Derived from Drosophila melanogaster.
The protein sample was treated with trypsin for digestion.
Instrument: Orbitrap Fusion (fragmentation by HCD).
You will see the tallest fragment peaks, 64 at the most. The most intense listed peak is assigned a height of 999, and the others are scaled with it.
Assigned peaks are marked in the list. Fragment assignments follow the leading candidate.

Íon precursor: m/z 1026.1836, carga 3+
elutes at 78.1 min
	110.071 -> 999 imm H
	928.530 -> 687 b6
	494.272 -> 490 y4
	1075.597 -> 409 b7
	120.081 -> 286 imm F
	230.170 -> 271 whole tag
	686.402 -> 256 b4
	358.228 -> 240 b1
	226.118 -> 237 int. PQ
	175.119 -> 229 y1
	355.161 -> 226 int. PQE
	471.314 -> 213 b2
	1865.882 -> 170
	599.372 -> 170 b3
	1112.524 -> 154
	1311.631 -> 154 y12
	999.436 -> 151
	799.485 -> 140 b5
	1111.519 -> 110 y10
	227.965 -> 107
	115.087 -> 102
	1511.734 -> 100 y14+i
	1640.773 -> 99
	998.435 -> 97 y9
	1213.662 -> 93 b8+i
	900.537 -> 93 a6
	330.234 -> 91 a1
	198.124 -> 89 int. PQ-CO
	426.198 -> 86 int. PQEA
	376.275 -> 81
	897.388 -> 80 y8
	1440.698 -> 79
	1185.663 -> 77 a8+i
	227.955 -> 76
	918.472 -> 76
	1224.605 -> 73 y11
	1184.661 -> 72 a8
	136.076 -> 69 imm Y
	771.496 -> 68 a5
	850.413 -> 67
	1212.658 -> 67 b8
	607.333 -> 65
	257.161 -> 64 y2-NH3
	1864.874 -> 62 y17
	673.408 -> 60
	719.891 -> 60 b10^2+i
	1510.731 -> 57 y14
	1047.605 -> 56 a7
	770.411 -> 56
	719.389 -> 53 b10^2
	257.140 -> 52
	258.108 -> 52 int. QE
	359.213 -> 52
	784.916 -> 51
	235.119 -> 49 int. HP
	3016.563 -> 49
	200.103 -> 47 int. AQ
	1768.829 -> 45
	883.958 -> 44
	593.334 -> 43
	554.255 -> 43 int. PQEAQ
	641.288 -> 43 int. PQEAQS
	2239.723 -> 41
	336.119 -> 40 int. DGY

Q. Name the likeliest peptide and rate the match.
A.
1. (+229.16)-QIQSLEFHPQEAQSILTGC(+57.02)ADGYVR (secure)

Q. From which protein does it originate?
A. Periodic tryptophan protein 1 homolog (nclb, A1Z8D0), residues 279 to 303.